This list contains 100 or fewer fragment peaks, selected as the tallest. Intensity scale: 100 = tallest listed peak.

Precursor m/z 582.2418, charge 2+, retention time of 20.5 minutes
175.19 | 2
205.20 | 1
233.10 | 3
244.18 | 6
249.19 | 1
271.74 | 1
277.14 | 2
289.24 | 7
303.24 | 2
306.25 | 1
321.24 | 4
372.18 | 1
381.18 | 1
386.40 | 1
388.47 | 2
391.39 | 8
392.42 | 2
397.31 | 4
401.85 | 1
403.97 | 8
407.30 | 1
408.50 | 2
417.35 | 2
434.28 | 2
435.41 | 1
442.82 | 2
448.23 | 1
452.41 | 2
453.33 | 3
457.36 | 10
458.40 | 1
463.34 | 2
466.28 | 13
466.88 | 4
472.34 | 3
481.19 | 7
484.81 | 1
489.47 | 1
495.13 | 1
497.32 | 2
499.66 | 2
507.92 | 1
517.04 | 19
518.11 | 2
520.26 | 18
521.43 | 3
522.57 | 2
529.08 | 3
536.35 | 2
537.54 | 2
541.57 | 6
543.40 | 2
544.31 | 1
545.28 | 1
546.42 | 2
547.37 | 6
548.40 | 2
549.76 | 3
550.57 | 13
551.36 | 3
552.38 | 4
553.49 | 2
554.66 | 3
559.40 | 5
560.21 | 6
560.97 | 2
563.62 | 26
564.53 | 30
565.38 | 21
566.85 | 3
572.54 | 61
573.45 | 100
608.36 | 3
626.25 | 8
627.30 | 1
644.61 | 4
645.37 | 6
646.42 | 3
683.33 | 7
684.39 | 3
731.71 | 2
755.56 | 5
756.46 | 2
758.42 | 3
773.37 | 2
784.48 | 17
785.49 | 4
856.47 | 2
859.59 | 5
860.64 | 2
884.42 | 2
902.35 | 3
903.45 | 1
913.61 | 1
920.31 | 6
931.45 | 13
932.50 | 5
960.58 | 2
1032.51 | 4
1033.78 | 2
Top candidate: MTM[+15.9949]TYEM[+15.9949]PK - very high
Molecular formula: C48H78N10O17S3 | Mass error: -1.6 ppm | Backbone bonds with an ion: 6 of 8 | Order not shown by the fragments: E6-M7, P8-K9
Explained peaks: 573.45 [prec-18^2] | 517.04 [y8^2] | 520.26 [y4] | 784.48 [y6] | 466.28 [y7^2] | 931.45 [y7] | 457.36 [y7-18^2] | 626.25 [b5-18] | 683.33 [y5] | 481.19 [b4] | 920.31 [b7] | 244.18 [y2] | 932.50 [y7 13C] | 1032.51 [y8] | 785.49 [y6 13C] | 521.43 [y4 13C] | 684.39 [y5 13C] | 902.35 [b7-18] | 233.10 [b2] | 903.45 [b7-18 13C] | 627.30 [b5-18 13C]

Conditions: The sample was obtained from Bacteroides thetaiotaomicron. Conditions of this sample: strain: 3731. Proteolysis: trypsin. Run on LTQ Orbitrap Classic, fragmented with CID. Fragments were measured at unit resolution, so match them within 0.5 m/z.